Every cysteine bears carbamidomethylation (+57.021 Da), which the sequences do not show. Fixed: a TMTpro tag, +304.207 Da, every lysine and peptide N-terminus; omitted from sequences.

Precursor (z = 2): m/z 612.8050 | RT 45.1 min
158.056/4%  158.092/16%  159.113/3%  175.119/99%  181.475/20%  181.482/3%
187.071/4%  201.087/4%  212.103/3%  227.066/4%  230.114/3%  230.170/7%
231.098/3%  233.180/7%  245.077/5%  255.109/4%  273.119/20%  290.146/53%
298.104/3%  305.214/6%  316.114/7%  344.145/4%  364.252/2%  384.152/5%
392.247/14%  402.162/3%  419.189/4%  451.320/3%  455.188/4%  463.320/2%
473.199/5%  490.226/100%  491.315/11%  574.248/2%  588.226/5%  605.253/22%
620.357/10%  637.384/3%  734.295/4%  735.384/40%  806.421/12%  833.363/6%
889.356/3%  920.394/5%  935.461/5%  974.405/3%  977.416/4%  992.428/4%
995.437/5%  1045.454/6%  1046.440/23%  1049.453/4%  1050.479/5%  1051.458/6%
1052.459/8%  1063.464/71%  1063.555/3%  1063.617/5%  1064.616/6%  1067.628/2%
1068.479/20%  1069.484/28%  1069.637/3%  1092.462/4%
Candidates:
* SVEDAEDR: almost certain
Elemental formula: C43[13C]7H82N12[15N]2O21 | Precursor error: -0.0 ppm | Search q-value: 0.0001 | Neutral mass: 1223.595 Da | Residues the ladder does not order: none
Matched peaks: {"175.119": "y1", "290.146": "y2", "419.189": "y3", "490.226": "y4", "605.253": "y5", "734.295": "y6", "833.363": "y7", "392.247": "b1", "491.315": "b2", "620.357": "b3", "735.384": "b4", "806.421": "b5", "935.461": "b6", "158.092": "y1-NH3", "273.119": "y2-NH3", "402.162": "y3-NH3", "473.199": "y4-NH3", "588.226": "y5-NH3", "364.252": "a1", "463.320": "a2", "187.071": "DA internal", "201.087": "AE internal", "227.066": "ED-H2O internal", "245.077": "ED internal", "298.104": "EDA-H2O internal", "316.114": "EDA internal", "344.145": "VED internal", "305.214": "whole tag"}

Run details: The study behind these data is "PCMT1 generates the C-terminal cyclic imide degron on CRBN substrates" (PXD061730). Species listed for the study: Homo sapiens and Mus musculus. The sample: run type: fraction series; material: hippocampus; tmt channels: wild type and Crbn knockout mice (4 each); fraction: 7. The peptides come from proteins digested with trypsin. Mass spectrometer Orbitrap Eclipse, fragmentation HCD.